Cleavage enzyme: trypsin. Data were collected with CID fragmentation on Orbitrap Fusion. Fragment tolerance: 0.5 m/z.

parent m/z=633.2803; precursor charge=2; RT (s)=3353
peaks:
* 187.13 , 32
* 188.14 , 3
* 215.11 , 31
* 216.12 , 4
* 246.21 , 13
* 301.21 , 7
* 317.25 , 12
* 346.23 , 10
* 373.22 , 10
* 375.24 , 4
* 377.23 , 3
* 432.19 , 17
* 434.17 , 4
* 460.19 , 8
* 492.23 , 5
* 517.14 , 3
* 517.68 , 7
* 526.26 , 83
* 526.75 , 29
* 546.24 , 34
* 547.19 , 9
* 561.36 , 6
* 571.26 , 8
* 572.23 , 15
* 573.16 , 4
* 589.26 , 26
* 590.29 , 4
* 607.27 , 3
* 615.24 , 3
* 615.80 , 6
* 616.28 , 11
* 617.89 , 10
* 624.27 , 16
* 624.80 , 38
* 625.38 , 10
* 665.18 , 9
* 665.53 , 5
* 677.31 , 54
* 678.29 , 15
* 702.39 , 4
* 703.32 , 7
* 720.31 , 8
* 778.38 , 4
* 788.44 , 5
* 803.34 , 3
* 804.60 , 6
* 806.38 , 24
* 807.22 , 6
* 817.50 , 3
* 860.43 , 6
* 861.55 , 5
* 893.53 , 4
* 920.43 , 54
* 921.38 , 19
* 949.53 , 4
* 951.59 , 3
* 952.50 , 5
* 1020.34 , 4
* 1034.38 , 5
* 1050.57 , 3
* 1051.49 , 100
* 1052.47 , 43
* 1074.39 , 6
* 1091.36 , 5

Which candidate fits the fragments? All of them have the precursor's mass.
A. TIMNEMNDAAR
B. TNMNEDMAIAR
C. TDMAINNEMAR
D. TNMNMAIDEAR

Candidate A: TIMNEMNDAAR.

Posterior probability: 0.99
Fragment annotation: 246.21 -> y2 | 317.25 -> y3 | 432.19 -> y4 | 546.24 -> y5 | 677.31 -> y6 | 806.38 -> y7 | 920.43 -> y8 | 1051.49 -> y9 | 526.26 -> y9^2 | 215.11 -> b2 | 346.23 -> b3 | 460.19 -> b4 | 589.26 -> b5 | 720.31 -> b6 | 949.53 -> b8 | 1020.34 -> b9 | 1091.36 -> b10 | 788.44 -> y7-H2O | 1034.38 -> y9-NH3 | 571.26 -> b5-H2O | 572.23 -> b5-NH3 | 702.39 -> b6-H2O | 703.32 -> b6-NH3 | 1074.39 -> b10-NH3 | 187.13 -> a2 | 561.36 -> a5 | 624.27 -> precursor-H2O^2 | 547.19 -> y5 M+1 | 573.16 -> b5-NH3 M+1 | 590.29 -> b5 M+1 | 678.29 -> y6 M+1 | 807.22 -> y7 M+1 | 921.38 -> y8 M+1 | 1052.47 -> y9 M+1